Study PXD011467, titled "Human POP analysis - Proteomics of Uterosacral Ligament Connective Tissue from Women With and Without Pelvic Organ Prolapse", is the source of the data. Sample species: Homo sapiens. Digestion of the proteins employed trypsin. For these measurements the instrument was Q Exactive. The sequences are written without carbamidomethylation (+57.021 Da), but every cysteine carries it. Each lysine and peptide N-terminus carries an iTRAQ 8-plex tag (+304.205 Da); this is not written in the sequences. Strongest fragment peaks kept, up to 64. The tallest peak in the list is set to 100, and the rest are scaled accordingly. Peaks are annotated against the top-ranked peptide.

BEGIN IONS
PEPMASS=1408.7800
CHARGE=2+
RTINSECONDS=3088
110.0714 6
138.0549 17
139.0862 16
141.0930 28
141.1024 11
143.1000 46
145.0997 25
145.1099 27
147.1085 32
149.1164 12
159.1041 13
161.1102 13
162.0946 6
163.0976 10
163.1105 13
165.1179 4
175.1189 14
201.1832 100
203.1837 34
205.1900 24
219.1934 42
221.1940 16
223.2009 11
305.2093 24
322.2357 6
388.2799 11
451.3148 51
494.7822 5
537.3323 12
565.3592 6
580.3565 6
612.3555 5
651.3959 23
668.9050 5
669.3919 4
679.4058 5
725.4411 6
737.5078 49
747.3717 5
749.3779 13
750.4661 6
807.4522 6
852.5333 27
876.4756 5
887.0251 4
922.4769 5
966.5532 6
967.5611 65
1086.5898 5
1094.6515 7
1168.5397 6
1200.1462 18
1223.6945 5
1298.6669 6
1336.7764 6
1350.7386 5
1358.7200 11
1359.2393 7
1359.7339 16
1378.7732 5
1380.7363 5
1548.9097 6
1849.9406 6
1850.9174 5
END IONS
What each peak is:
* 451.31 = y1
* 580.36 = y2
* 651.40 = y3
* 750.47 = y4
* 737.51 = b1
* 852.53 = b2
* 967.56 = b3
* 1378.77 = b7
* 305.21 = whole tag
Leading candidate: KDDPVTNLNNAFEVAEK (prob. 99%)
Mods: only the fixed ones; Molecular formula: C103[13C]21H202N31[15N]3O39; Error: -1.0 ppm; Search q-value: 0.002; Protein match: Alpha-actinin-4 (ACTN4, O43707); Protein's organism: Homo sapiens; Precursor neutral mass: 2815.545 Da; Residues the ladder does not order: P4-N7, L8-E13